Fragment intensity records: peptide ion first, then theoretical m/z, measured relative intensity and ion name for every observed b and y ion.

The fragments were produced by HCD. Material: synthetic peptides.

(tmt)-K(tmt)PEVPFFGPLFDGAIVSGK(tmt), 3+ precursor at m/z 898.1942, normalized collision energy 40
294.218; 8 [b1++]
376.276; 27 [y1+]
407.265; 78 [b3++]
433.297; 44 [y2+]
456.800; 57 [b4++]
505.326; 40 [b5++]
520.329; 91 [y3+]
578.860; 60 [b6++]
587.428; 100 [b1+]
619.398; 77 [y4+]
652.394; 22 [b7++]
680.905; 62 [b8++]
684.481; 3 [b2+]
729.431; 8 [b9++]
732.482; 35 [y5+]
785.974; 10 [b10++]
803.519; 8 [y6+]
813.523; 58 [b3+]
860.540; 38 [y7+]
912.592; 53 [b4+]
917.021; 4 [b12++]
945.532; 3 [b13++]
975.567; 26 [y8+]
1009.645; 3 [b5+]
1122.636; 17 [y9+]
1156.713; 17 [b6+]
1235.720; 4 [y10+]
1303.781; 10 [b7+]
1332.772; 5 [y11+]
1360.803; 17 [b8+]
1389.794; 4 [y12+]

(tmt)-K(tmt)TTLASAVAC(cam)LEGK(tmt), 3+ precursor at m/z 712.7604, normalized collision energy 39
294.218; 2 [b1++]
344.742; 3 [b2++]
376.276; 34 [y1+]
395.265; 20 [b3++]
418.231; 1 [y5++]
433.297; 60 [y2+]
451.807; 22 [b4++]
487.326; 45 [b5++]
530.842; 90 [b6++]
562.340; 54 [y3+]
566.361; 100 [b7++]
587.428; 4 [b1+]
615.895; 48 [b8++]
651.413; 27 [b9++]
675.424; 31 [y4+]
731.429; 4 [b10++]
787.971; 2 [b11++]
835.455; 22 [y5+]
852.492; 2 [b12++]
902.608; 4 [b4+]
906.492; 24 [y6+]
973.645; 4 [b5+]
1005.560; 7 [y7+]
1060.677; 5 [b6+]
1076.597; 2 [y8+]
1131.714; 7 [b7+]
1163.629; 1 [y9+]
1230.782; 3 [b8+]
1234.666; 2 [y10+]
1301.819; 2 [b9+]

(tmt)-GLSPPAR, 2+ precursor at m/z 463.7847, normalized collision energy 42
175.119; 87 [y1+]
246.156; 2 [y2+]
287.192; 17 [b1+]
343.209; 6 [y3+]
400.276; 23 [b2+]
440.262; 28 [y4+]
487.308; 100 [b3+]
527.294; 11 [y5+]
584.361; 3 [b4+]
640.378; 3 [y6+]

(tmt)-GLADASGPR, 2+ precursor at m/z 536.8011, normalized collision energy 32
175.119; 10 [y1+]
272.172; 3 [y2+]
287.192; 5 [b1+]
329.193; 3 [y3+]
400.276; 8 [b2+]
416.225; 2 [y4+]
471.313; 6 [b3+]
487.262; 100 [y5+]
586.340; 94 [b4+]
602.289; 4 [y6+]
657.377; 12 [b5+]
673.326; 8 [y7+]
744.409; 20 [b6+]
786.410; 4 [y8+]
801.430; 25 [b7+]

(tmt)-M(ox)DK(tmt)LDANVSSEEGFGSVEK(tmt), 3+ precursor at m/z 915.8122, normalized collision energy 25
376.276; 55 [y1+]
492.233; 15 [b2+]
505.318; 45 [y2+]
539.304; 100 [b5++]
574.823; 11 [b6++]
604.387; 24 [y3+]
631.844; 20 [b7++]
681.379; 60 [b8++]
691.419; 36 [y4+]
724.895; 24 [b9++]
748.440; 82 [y5+]
768.411; 18 [b10++]
832.932; 42 [b11++]
897.453; 69 [b12++]
925.964; 22 [b13++]
952.530; 60 [y7+]
999.498; 55 [b14++]
1028.009; 20 [b15++]
1071.525; 18 [b16++]
1081.573; 27 [y8+]
1127.602; 24 [y17++]
1185.580; 16 [b18++]
1297.647; 11 [y10+]
1384.679; 24 [y11+]
1668.828; 15 [y14+]

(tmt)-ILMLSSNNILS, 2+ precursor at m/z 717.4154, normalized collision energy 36
219.134; 14 [y2+]
343.254; 17 [b1+]
456.338; 31 [b2+]
587.379; 83 [b3+]
700.463; 100 [b4+]
787.495; 55 [b5+]
874.527; 23 [b6+]
988.570; 36 [b7+]
1102.613; 78 [b8+]
1215.697; 7 [b9+]

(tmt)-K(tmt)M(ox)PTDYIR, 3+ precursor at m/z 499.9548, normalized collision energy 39
175.119; 87 [y1+]
288.203; 5 [y2+]
294.218; 31 [b1++]
367.735; 10 [b2++]
382.701; 3 [y6++]
451.266; 100 [y3+]
524.299; 67 [b5++]
566.293; 18 [y4+]
587.428; 3 [b1+]
605.831; 21 [b6++]
662.373; 5 [b7++]
667.341; 5 [y5+]
764.394; 31 [y6+]

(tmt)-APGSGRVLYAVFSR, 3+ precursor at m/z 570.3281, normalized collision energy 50
175.119; 100 [y1+]
262.151; 19 [y2+]
301.207; 99 [b1+]
378.222; 24 [b6++]
398.260; 4 [b2+]
409.219; 16 [y3+]
427.756; 5 [b7++]
484.298; 12 [b8++]
508.288; 11 [y4+]
542.314; 13 [b4+]
565.830; 14 [b9++]
579.325; 18 [y5+]
599.335; 8 [b5+]
601.348; 8 [b10++]
704.888; 2 [y13++]
742.388; 17 [y6+]
855.472; 12 [y7+]
954.541; 7 [y8+]

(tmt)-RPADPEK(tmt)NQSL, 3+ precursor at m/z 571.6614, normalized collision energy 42
132.102; 2 [y1+]
193.639; 2 [b1++]
219.134; 2 [y2+]
277.684; 3 [b3++]
335.198; 100 [b4++]
386.271; 4 [b1+]
448.245; 1 [b6++]
554.361; 1 [b3+]
669.388; 13 [b4+]
683.896; 2 [b8++]
818.493; 2 [y5+]
895.484; 1 [b6+]
1044.589; 10 [y7+]

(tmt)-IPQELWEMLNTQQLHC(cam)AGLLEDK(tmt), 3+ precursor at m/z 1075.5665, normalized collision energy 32
343.254; 100 [b1+]
376.276; 68 [y1+]
491.303; 17 [y2+]
620.345; 21 [y3+]
636.334; 43 [y9++]
692.876; 6 [y10++]
697.408; 12 [b4+]
733.429; 28 [y4+]
810.492; 21 [b5+]
846.513; 5 [y5+]
871.459; 9 [y13++]
903.535; 33 [y6+]
928.480; 7 [y14++]
974.572; 30 [y7+]
996.572; 13 [b6+]
1046.048; 9 [b15++]
1115.064; 7 [y17++]
1125.614; 12 [b7+]
1126.064; 10 [b16++]
1134.603; 41 [y8+]
1161.582; 8 [b17++]
1256.655; 10 [b8+]
1271.661; 26 [y9+]
1369.739; 10 [b9+]
1384.746; 12 [y10+]
1441.723; 26 [y22++]